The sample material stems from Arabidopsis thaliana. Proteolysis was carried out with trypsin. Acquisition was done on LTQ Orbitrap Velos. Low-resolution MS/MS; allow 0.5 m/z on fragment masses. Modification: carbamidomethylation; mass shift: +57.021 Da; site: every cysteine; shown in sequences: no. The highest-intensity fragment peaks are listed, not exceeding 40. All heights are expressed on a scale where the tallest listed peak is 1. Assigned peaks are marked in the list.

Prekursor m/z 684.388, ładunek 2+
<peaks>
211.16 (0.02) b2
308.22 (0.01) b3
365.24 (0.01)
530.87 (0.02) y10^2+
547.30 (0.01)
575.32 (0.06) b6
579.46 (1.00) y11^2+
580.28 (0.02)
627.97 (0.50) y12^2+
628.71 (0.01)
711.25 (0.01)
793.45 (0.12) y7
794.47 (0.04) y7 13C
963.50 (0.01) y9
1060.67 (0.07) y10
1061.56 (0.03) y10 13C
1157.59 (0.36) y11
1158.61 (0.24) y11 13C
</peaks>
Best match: LPPPAVPVTASYR
Assignment confidence: strong, 90%
PTMs: none
Molecular formula: C64H102N16O17
Intensity explained: 97%
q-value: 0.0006